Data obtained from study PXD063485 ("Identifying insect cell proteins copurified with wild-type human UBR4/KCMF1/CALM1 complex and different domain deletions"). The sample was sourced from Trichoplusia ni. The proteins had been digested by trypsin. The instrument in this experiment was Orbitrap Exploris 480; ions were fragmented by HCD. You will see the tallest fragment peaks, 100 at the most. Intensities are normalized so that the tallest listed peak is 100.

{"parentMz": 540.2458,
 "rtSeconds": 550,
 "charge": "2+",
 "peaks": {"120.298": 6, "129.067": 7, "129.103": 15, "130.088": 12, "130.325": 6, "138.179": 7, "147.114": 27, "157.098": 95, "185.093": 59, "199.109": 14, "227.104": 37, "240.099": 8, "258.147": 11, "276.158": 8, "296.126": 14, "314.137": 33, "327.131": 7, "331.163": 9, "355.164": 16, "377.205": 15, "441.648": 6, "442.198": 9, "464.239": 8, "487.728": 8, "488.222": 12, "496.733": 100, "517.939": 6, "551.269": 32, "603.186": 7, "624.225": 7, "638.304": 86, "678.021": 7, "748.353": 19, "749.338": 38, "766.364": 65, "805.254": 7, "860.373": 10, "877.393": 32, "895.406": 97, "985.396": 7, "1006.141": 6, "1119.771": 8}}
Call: SPEQSSSTEK [very high]
Modifications: none
Calculated monoisotopic mass: 1078.4778 Da
Matched intensity: 88%
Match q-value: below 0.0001
Species: Trichoplusia ni
Ions assigned: 147.114 -> y1, 276.158 -> y2, 377.205 -> y3, 464.239 -> y4, 551.269 -> y5, 638.304 -> y6, 766.364 -> y7, 895.406 -> y8, 496.733 -> y9(2+), 185.093 -> b2, 314.137 -> b3, 442.198 -> b4, 129.103 -> y1-H2O, 130.088 -> y1-NH3, 258.147 -> y2-H2O, 748.353 -> y7-H2O, 749.338 -> y7-NH3, 877.393 -> y8-H2O, 487.728 -> y9-H2O(2+), 488.222 -> y9-NH3(2+), 296.126 -> b3-H2O, 157.098 -> a2, 199.109 -> PE-CO internal, 227.104 -> PE internal, 355.164 -> PEQ internal